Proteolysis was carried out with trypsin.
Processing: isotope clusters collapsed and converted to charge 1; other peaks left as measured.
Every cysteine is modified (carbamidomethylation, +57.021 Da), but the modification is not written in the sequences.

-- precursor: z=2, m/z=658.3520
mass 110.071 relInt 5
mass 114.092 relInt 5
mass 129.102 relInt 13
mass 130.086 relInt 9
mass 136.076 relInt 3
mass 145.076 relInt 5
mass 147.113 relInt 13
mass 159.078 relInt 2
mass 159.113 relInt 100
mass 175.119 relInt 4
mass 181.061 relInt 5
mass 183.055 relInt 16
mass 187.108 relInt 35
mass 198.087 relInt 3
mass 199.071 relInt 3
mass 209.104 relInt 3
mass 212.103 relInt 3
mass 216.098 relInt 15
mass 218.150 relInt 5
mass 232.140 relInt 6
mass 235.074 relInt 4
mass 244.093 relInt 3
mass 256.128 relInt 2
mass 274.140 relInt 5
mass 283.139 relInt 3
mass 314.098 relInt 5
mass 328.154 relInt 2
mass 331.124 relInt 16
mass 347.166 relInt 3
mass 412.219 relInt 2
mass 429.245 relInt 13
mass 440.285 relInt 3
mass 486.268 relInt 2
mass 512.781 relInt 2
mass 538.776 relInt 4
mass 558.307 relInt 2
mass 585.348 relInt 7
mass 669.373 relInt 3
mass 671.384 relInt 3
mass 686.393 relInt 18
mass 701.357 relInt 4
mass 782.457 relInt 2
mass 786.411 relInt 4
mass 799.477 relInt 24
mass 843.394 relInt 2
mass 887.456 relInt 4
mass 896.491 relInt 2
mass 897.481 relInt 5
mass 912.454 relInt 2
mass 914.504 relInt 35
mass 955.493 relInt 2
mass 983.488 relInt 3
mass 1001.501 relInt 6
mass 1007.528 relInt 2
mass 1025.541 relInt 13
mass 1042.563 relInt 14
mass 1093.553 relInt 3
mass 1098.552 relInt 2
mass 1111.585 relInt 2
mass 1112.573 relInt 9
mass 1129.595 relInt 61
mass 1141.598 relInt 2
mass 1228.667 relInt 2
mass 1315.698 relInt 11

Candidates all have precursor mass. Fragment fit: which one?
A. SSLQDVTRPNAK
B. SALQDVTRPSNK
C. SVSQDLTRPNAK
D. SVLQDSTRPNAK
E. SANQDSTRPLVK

Final answer: C, SVSQDLTRPNAK. The b and y ions that match come to 8 for A, 3 for B, 14 for C, 10 for D and 3 for E.

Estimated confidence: 0.99
Fragment annotation:
y1	147.113
y2	218.150
y4	429.245
y5	585.348
y6	686.393
y7	799.477
y8	914.504
y9	1042.563
y10	1129.595
y11	1228.667
b2	187.108
b3	274.140
b8	887.456
b10	1098.552
y1-18	129.102
y1-17	130.086
y4-17	412.219
y6-17	669.373
y7-17	782.457
y8-18	896.491
y8-17	897.481
y9-17	1025.541
y9-18^2	512.781
y10-18	1111.585
y10-17	1112.573
b3-18	256.128
a2	159.113
parent	1315.698
internal SQ-18	198.087
internal PN	212.103
internal SQ	216.098
internal QD	244.093
internal PNA	283.139
internal SQD	331.124
internal DLTR	486.268